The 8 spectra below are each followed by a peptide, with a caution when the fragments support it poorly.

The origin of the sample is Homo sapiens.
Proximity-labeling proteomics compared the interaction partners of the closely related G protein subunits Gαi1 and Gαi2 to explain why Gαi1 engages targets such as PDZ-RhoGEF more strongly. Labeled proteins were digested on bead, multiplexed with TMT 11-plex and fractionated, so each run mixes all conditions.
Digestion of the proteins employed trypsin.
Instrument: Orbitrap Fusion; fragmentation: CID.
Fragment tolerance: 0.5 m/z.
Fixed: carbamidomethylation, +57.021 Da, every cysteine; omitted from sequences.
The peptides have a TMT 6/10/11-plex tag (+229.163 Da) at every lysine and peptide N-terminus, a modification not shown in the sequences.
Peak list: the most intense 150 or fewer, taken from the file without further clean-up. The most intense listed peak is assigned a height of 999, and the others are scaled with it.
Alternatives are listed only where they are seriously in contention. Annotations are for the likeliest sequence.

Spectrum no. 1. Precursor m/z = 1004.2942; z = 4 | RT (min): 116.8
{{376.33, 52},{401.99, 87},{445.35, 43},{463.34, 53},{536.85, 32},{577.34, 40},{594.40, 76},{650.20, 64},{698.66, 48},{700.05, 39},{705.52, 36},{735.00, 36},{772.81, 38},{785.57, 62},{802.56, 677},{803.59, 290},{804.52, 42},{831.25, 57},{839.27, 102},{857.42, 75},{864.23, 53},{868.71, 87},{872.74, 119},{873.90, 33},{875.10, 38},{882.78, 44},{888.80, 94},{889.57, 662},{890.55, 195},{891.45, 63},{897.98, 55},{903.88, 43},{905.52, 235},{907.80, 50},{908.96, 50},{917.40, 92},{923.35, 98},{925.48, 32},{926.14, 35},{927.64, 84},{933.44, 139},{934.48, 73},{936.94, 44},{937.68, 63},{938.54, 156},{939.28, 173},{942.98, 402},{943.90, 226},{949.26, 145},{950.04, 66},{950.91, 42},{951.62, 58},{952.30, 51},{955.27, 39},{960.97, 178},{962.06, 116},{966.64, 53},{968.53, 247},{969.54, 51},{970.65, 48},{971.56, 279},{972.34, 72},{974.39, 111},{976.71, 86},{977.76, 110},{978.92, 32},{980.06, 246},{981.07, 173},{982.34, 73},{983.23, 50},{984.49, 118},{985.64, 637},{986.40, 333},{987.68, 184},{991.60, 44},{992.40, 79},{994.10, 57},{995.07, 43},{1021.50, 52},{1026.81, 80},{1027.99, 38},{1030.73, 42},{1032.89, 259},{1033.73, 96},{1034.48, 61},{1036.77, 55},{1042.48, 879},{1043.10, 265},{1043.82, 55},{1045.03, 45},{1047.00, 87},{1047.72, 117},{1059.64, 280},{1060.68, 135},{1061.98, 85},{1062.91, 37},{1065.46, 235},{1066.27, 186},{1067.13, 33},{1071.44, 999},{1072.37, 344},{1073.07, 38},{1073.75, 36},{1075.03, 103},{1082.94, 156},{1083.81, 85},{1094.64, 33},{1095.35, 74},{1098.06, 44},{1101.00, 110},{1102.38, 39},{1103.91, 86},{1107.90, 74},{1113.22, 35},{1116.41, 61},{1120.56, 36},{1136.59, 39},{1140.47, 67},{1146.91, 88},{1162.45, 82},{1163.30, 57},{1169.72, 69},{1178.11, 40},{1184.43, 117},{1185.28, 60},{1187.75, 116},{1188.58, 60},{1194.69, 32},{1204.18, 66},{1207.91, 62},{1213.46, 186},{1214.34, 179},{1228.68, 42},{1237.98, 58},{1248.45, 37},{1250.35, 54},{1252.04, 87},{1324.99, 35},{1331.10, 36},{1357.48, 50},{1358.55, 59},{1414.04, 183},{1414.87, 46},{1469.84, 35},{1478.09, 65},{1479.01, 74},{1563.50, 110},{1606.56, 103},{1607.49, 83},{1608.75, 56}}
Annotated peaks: 1071.44 b26+++ | 1042.48 b25+++ | 802.56 y5 | 889.57 y6 | 985.64 b23+++ or y7-NH3 | 942.98 b22+++ | 803.59 y5 iso1 | 1059.64 y8 | 905.52 b21+++ | 890.55 y6 iso1 | 1213.46 b19++ or b30+++ | 1414.04 b22++ | 960.97 y15++ | 1082.94 b17++ | 1060.68 y8 iso1 | 1187.75 y9 | 1606.56 b26++ | 839.27 b12++ | 401.99 y5++ | 1103.91 b27+++ | 1188.58 y9 iso1 | 463.34 y2 | 376.33 y1 | 577.34 y3 | 705.52 y4
Match: SKGNNILIVAHASSLEACTCQLQGLSPQNSK isolated at M+1
Confidence: very high
PTMs: only the fixed ones
Elemental formula: C162[13C]12H293N46[15N]3O54S2
Calculated mass: 4012.1443 Da
Neutral mass: 4013.148 Da (M+1 peak)

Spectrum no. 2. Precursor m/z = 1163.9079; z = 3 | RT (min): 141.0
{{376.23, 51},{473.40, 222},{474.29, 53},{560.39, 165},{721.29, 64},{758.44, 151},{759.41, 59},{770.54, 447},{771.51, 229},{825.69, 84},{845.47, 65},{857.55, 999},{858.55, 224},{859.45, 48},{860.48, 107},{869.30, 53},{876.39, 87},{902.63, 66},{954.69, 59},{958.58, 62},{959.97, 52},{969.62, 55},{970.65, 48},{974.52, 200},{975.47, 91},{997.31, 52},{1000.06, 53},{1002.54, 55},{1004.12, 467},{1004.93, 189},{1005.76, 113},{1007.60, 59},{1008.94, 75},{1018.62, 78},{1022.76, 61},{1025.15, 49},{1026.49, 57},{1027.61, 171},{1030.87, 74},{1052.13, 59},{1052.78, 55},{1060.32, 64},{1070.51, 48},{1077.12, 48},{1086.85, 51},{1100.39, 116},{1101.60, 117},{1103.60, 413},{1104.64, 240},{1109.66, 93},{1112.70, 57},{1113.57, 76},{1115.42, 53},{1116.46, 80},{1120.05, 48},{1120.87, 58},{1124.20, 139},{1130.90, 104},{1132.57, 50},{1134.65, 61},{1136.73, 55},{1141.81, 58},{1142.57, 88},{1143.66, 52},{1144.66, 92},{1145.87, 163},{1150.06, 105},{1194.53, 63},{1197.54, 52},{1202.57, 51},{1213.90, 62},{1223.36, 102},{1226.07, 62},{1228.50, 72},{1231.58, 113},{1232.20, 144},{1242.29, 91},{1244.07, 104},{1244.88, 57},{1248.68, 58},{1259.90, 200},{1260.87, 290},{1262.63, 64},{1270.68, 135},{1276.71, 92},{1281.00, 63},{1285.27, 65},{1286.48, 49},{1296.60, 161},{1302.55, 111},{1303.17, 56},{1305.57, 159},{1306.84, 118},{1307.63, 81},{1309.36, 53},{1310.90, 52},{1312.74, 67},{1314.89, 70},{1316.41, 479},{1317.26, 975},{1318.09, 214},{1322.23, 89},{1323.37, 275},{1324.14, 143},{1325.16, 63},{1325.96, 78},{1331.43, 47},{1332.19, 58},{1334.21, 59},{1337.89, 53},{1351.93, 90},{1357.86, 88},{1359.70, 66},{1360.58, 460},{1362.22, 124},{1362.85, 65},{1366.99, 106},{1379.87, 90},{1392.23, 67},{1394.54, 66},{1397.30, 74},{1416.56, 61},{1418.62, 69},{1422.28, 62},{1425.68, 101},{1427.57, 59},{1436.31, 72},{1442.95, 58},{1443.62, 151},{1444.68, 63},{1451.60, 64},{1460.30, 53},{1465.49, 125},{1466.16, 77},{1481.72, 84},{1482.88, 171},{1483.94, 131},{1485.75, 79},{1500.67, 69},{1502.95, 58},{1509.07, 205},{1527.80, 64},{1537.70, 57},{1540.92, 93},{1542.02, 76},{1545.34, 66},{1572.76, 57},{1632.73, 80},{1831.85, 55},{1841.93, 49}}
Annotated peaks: 857.55 y6 | 1316.41 b21++ | 1360.58 b22++ | 770.54 y5 | 1103.60 b8 | 1104.64 b8 iso1 | 771.51 y5 iso1 | 858.55 y6 iso1 | 473.40 y2 | 974.52 b7 | 1027.61 y8 | 560.39 y3 | 758.44 b5 | 1443.62 b11 | 1465.49 b24++ | 1231.58 b19++ | 1425.68 b11-H2O | 1109.66 b17++ | 975.47 b7 iso1 | 1116.46 y17++ | 845.47 b6 | 1444.68 b11 iso1 | 759.41 b5 iso1 | 1572.76 b12 | 474.29 y2 iso1 | 376.23 y1
Match: AEQSISEEPGWEEEEEELMGISPISPK isolated at M+1
Confidence: very high
PTMs: only the fixed ones
Elemental formula: C146[13C]8H240N32[15N]2O55S
Calculated mass: 3487.6958 Da
Neutral mass: 3488.702 Da (M+1 peak)

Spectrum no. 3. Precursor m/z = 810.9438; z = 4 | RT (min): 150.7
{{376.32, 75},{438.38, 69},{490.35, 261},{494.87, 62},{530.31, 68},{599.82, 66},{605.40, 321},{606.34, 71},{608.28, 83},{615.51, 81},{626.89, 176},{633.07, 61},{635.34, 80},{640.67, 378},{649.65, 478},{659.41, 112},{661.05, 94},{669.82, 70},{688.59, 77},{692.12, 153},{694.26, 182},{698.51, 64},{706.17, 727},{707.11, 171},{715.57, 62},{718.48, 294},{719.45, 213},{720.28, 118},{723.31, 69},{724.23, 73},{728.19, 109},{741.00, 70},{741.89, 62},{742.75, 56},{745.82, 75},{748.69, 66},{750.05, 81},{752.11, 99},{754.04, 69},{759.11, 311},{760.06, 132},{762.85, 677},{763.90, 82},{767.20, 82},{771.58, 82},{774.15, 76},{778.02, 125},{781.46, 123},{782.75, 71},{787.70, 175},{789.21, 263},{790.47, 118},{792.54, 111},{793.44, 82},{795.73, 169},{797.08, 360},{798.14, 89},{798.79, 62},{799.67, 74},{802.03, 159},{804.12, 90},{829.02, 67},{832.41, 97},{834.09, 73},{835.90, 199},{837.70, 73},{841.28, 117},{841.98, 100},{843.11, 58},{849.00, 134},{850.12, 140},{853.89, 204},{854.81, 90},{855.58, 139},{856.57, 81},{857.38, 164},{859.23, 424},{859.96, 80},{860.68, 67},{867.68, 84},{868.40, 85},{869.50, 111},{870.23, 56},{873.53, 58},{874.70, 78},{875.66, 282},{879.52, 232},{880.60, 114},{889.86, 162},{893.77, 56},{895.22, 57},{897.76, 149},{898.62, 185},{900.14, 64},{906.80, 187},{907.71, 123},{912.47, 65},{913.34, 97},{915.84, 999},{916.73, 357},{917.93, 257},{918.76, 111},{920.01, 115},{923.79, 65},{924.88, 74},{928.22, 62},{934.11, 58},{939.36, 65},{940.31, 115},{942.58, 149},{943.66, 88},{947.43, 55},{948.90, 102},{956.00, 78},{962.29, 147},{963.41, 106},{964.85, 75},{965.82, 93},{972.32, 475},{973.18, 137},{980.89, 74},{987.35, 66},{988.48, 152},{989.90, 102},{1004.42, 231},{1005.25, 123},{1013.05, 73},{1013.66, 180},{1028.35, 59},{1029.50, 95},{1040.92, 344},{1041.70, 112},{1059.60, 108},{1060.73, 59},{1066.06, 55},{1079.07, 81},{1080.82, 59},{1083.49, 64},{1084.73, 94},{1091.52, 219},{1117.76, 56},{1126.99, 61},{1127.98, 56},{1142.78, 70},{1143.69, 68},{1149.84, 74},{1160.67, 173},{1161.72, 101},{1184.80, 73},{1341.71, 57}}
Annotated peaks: 915.84 y15++ | 706.17 b11++ | 762.85 b12++ | 649.65 b10++ | 972.32 y16++ | 859.23 y14++ | 797.08 b13-H2O++ | 1040.92 y17++ | 605.40 y3 | 759.11 y12++ | 718.48 y4 | 875.66 b6 | 490.35 y2 | 1013.66 y7 | 1160.67 b9 | 988.48 b7 | 942.58 y6 | 855.58 y5 | 1059.60 b8 | 948.90 b16++ | 1161.72 b9 iso1 | 1084.73 y8 | 943.66 y6 iso1 | 856.57 y5 iso1 | 376.32 y1 | 1149.84 b20++ | 606.34 y3 iso1 | 1060.73 b8 iso1
Match: VQFAEALATHILSLATEMAASHLDNK isolated at M+1
Confidence: very high
PTMs: only the fixed ones
Elemental formula: C138[13C]8H237N35[15N]2O43S
Calculated mass: 3238.7426 Da
Neutral mass: 3239.746 Da (M+1 peak)

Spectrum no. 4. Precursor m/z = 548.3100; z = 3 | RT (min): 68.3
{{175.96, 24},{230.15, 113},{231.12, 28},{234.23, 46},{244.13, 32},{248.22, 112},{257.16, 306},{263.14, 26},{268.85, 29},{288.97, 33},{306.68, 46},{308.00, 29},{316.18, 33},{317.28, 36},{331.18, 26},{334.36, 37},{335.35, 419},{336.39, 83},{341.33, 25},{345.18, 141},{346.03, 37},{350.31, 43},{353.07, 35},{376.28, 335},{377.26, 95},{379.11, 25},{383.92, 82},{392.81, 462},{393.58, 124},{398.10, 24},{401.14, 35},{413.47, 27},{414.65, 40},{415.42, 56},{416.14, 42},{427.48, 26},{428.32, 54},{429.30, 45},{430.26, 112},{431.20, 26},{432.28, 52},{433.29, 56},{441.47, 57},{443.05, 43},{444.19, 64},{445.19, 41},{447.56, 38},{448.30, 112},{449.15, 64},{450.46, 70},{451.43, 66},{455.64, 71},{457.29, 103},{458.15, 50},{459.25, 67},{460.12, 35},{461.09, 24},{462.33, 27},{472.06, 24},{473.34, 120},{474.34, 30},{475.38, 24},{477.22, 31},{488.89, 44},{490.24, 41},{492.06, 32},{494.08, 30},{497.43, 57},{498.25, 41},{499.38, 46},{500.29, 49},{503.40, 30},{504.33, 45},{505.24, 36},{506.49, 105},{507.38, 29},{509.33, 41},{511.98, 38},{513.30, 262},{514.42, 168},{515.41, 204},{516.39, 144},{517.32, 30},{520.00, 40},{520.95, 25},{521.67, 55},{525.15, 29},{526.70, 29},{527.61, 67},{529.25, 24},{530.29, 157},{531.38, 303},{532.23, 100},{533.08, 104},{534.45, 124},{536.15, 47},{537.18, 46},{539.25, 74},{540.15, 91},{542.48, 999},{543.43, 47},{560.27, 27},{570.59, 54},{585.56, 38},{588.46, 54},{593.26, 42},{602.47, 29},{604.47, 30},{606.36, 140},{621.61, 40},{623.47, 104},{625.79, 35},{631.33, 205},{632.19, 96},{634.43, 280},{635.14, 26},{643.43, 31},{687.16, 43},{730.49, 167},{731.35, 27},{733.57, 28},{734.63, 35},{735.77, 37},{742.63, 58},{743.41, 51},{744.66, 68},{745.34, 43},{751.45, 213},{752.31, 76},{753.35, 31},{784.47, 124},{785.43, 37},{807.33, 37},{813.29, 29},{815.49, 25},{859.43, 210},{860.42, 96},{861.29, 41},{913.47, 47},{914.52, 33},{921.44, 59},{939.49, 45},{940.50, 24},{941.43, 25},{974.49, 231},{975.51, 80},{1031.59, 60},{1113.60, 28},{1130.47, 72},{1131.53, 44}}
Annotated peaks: 542.48 prec-H2O+++ | 392.81 y5++ | 335.35 y4++ | 376.28 y1 | 257.16 y2++ | 634.43 b11++ | 513.30 y2 | 974.49 b8 | 859.43 b7 | 631.33 b5 | 730.49 b6 | 784.47 y5 | 430.26 b7++ | 448.30 y6-H2O++ | 457.29 y6++ | 860.42 b7 iso1 | 632.19 b5 iso1 | 377.26 y1 iso1 | 975.51 b8 iso1 | 1031.59 b9 | 913.47 y6 | 785.43 y5 iso1 | 317.28 b1 | 914.52 y6 iso1 | 731.35 b6 iso1
Match: SGGTVVEN(deam)GVHK
Confidence: very high
PTMs: deamidation on N8
Elemental formula: C65[13C]8H121N17[15N]2O23
Calculated mass: 1641.9092 Da
Neutral mass: 1641.908 Da

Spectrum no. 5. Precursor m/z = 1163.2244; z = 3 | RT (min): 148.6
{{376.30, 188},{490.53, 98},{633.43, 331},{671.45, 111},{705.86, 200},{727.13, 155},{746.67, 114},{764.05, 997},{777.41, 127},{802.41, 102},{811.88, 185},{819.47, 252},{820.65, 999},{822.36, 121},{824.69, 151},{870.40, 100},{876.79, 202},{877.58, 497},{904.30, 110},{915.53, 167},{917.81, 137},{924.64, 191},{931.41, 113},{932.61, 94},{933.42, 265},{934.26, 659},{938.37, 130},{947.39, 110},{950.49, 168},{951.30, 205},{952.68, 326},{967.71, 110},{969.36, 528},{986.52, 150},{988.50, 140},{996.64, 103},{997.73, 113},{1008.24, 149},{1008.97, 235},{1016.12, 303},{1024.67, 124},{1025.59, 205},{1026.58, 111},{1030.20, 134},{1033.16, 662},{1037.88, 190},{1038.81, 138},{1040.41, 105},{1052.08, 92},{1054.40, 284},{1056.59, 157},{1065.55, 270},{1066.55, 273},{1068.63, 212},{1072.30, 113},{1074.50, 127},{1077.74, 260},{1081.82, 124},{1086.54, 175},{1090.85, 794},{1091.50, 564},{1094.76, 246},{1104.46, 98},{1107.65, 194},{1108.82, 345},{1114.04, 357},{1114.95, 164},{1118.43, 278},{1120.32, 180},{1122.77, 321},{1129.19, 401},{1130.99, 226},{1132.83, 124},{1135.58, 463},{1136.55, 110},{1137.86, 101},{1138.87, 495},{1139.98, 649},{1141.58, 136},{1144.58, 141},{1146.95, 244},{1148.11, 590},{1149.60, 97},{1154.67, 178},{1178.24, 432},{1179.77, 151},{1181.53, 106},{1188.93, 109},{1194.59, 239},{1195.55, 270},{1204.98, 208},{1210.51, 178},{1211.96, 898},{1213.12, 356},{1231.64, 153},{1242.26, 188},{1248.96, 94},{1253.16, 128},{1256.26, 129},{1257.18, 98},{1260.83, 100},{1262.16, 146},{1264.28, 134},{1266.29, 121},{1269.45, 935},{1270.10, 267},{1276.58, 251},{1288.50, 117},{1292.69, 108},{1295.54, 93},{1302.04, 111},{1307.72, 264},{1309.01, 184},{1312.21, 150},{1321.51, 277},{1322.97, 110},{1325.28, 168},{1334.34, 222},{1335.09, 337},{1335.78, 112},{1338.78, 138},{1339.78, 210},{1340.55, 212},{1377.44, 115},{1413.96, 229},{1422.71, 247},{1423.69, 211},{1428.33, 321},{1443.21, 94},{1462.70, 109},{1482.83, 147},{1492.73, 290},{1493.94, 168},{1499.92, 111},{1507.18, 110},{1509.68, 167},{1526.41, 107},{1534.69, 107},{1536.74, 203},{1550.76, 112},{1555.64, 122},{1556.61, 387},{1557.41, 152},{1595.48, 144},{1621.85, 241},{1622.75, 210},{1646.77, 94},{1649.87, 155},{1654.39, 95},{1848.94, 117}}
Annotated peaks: 820.65 b12++ | 1269.45 b20++ | 1211.96 b19++ | 1090.85 b17++ | 934.26 b14++ | 969.36 b15++ | 877.58 b13++ | 1556.61 b24++ | 1335.09 b21++ | 633.43 y3 | 1428.33 b22++ | 1492.73 b23++ | 1065.55 y6 | 1307.72 y8 | 819.47 y4 | 1422.71 y9 | 1621.85 y11 | 1194.59 y7 | 1423.69 y9 iso1 | 1622.75 y11 iso1 | 1536.74 y23++ | 924.64 y13++ | 376.30 y1 | 950.49 y5 | 1550.76 y10
Match: ADLHDEEDEQ(deam)DILLAQDLEDMWEQK
Confidence: low
Could also be: ADLHDEEDEQDILLAQ(deam)DLEDMWEQK, very low; ADLHDEEDEQDILLAQDLEDMWEQK isolated at M+1, very low
Neutral mass: 3486.651 Da

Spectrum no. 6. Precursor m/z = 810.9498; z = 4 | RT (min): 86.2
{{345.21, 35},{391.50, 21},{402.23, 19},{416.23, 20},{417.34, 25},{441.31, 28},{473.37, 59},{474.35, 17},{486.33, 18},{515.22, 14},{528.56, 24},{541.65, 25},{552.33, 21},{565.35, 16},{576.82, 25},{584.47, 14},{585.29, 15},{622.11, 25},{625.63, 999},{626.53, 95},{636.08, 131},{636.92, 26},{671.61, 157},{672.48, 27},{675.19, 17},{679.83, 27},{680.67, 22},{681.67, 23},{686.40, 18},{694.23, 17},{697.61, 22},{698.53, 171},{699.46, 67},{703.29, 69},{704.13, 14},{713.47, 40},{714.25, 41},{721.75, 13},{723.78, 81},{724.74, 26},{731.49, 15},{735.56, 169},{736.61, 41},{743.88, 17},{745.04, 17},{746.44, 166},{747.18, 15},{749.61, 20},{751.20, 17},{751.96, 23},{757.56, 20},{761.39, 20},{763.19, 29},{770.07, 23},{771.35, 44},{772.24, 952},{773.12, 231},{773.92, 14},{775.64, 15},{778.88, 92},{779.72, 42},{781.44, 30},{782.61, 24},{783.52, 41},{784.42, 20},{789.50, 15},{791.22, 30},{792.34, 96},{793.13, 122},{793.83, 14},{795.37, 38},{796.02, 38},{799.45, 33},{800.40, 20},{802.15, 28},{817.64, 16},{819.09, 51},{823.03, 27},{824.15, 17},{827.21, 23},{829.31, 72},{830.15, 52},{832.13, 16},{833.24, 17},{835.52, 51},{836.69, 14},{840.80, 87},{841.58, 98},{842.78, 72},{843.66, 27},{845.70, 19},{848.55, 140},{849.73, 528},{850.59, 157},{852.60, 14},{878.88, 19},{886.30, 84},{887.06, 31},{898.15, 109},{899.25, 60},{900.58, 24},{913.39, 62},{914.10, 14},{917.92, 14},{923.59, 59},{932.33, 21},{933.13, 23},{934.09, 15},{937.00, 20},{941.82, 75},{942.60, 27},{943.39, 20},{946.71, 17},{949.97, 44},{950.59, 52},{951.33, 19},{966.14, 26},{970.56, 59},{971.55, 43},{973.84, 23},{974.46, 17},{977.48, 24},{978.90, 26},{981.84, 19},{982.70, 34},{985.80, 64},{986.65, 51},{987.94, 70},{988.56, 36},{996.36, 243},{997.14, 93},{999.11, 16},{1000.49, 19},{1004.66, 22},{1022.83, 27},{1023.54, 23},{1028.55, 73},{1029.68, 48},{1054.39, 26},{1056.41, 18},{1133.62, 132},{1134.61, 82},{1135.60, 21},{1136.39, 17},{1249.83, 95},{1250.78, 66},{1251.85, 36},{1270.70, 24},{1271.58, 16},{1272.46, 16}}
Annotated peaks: 625.63 y7++ | 772.24 y10++ | 849.73 b14++ | 996.36 b17++ | 698.53 y4 | 735.56 b12++ | 671.61 b11++ | 848.55 b20+++ | 1133.62 b9 | 636.08 b10++ | 898.15 b15++ | 792.34 b13++ | 1249.83 y7 | 840.80 b14-H2O++ or b14-NH3++ | 886.30 y12++ or y20+++ | 1134.61 b9 iso1 | 723.78 y9++ | 699.46 y4 iso1 | 1250.78 y7 iso1 | 473.37 y2 | 970.56 b8 | 971.55 b8 iso1 | 713.47 b5 | 345.21 b1 | 1270.70 b10 | 416.23 b2 | 474.35 y2 iso1 | 1271.58 b10 iso1
Match: DAPAESVAYHAQNNPPVPPKPQPK isolated at M+1
Confidence: high
PTMs: only the fixed ones
Elemental formula: C138[13C]12H234N35[15N]3O41
Calculated mass: 3238.7707 Da
Neutral mass: 3239.770 Da (M+1 peak)

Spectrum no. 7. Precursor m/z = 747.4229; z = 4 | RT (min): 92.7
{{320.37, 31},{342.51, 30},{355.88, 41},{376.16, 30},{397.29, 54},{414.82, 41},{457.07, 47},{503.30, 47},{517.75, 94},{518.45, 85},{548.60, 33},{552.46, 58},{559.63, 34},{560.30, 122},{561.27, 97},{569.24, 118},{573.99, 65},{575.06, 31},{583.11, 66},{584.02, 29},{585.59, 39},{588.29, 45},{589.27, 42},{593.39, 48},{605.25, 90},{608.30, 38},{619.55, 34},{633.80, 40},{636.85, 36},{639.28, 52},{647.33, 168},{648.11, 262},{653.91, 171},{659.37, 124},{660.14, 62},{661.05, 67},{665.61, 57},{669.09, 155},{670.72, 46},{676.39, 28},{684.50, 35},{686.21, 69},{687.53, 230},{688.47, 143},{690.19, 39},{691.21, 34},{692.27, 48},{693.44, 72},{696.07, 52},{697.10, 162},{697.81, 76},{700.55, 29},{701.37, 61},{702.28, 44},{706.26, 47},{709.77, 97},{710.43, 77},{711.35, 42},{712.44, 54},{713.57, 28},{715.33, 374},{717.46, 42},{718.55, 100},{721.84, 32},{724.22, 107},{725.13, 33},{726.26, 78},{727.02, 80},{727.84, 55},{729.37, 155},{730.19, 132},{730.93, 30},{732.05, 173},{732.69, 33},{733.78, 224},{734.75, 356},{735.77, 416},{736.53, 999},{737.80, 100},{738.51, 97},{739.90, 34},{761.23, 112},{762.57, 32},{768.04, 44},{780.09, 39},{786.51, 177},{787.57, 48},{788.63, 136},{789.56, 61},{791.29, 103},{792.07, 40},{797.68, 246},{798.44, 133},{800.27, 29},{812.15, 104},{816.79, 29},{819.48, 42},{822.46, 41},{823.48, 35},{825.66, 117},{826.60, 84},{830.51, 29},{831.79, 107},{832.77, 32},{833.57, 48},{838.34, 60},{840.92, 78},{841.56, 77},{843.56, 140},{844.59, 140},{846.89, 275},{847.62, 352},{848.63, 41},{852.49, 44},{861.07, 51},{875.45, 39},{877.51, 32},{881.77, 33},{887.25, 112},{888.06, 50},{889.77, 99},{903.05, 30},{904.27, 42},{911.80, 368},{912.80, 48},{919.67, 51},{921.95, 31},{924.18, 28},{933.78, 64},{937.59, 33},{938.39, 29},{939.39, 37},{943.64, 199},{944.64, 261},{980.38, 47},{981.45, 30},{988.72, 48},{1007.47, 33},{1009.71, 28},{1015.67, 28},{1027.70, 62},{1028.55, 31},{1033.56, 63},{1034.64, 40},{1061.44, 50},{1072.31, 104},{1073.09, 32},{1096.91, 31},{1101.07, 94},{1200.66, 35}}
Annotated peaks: 715.33 y15+++ | 911.80 y12++ | 797.68 y10++ | 687.53 b5 | 733.78 y2 or y9++ | 786.51 b6 | 653.91 y13+++ | 647.33 b11++ | 697.10 b12++ | 669.09 y8++ | 843.56 b7 | 825.66 b14++ or b7-H2O | 761.23 b13++ | 1072.31 y15++ | 889.77 b15++ | 1101.07 y16++ | 1027.70 b9 | 787.57 b6 iso1 | 1028.55 b9 iso1
Match: VTSAVVGPSHEVQEQSSGPFKK isolated at M+1
Confidence: very high
PTMs: only the fixed ones
Elemental formula: C124[13C]12H220N31[15N]3O40
Calculated mass: 2984.6540 Da
Neutral mass: 2985.662 Da (M+1 peak)

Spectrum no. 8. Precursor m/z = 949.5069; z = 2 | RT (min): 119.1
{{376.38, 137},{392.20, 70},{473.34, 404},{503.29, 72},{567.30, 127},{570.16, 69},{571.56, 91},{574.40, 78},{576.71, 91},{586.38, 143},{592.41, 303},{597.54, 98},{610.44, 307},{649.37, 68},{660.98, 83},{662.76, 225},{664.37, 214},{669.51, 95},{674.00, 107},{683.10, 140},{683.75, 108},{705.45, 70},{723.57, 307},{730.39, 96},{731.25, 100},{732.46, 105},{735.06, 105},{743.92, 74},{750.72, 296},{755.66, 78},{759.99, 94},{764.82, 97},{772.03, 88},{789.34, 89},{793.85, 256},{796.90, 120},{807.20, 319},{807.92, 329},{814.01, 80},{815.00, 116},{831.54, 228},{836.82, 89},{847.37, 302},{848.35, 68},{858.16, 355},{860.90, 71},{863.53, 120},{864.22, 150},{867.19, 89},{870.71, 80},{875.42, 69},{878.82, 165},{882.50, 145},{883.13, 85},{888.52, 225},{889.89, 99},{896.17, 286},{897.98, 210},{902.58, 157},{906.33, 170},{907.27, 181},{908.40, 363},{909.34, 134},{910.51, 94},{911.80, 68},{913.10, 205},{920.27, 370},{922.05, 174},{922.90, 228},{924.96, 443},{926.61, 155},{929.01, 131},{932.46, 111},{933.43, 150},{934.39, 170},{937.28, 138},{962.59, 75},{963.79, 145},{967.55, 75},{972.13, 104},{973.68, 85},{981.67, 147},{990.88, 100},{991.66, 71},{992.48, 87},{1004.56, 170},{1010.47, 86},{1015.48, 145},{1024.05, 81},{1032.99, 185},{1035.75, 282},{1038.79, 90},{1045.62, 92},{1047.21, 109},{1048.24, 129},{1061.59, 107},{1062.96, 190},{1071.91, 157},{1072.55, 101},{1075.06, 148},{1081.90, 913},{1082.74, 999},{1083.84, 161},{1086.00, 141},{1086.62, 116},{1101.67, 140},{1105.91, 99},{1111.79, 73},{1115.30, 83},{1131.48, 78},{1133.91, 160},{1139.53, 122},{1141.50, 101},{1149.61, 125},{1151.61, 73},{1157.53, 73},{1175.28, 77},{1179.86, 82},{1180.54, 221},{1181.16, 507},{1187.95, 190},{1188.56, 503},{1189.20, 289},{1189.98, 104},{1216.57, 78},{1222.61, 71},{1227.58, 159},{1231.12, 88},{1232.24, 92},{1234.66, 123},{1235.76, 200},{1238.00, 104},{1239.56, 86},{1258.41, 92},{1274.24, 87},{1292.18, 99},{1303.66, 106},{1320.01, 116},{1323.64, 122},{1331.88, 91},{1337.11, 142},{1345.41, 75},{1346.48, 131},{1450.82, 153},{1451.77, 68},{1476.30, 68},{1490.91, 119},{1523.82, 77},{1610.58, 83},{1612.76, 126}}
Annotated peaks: 473.34 y2 | 847.37 y6 | 934.39 y7 | 376.38 y1 | 567.30 b3 | 1323.64 b11 | 574.40 y3 | 848.35 y6 iso1
Match: HSLGSDHSSVSTPK isolated at M+1
Confidence: very low
Could also be: FAGSAGWEGTESLK, very low
Different peptides fit this precursor.
Neutral mass: 1896.999 Da (M+1 peak)